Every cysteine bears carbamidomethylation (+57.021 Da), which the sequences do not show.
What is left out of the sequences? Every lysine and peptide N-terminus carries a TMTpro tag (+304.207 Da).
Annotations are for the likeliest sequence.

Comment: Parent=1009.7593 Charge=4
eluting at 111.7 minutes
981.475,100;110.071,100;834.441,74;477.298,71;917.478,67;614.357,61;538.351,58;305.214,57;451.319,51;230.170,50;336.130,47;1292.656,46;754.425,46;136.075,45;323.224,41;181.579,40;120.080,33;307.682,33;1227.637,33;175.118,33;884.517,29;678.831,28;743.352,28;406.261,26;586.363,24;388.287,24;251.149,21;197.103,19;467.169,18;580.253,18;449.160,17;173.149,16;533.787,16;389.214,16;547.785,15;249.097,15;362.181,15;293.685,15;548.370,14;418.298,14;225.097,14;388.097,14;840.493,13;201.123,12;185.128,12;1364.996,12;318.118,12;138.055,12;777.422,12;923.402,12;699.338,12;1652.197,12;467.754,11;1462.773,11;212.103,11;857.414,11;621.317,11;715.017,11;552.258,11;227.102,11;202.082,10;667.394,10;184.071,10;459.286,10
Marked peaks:
451.319 y1
538.351 y2
667.394 y3
754.425 y4
406.261 b1
477.298 b2
614.357 b3
307.682 b3++
777.422 b4
389.214 b4++
834.441 b5
981.475 b6
547.785 b7++
621.317 b8++
678.831 b9++
743.352 b10++
459.286 b2-H2O
917.478 b6-CH4SO
1292.656 b9-CH4SO
586.363 a3
184.071 SN-H2O internal
185.128 AL internal
197.103 SH-CO internal
201.123 LS internal
202.082 SN internal
225.097 SH internal
251.149 HL internal
110.071 imm H
120.080 imm F
136.075 imm Y
305.214 tag ion
Call: TAHYGM[Oxidation]LFDEYQGLSHLEALEILSNESESK
Chance of being right: 0.90
Elemental formula: C166[13C]14H277N39[15N]4O59S | Calculated mass: 4035.0069 Da | Precursor error: +0.3 ppm | Intensity explained: 64% | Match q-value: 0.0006 | Taxon: Mus musculus | Measured neutral mass: 4035.008 Da | Order taken from the database: Y11-E26

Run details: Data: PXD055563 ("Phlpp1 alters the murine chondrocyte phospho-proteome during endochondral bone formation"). Organism of origin: Mus musculus. Experimental condition: material: chondrocytes; extract: total protein (unenriched); fraction: 12. For digestion, trypsin was used. Tandem mass spectra were obtained on Orbitrap Fusion Lumos.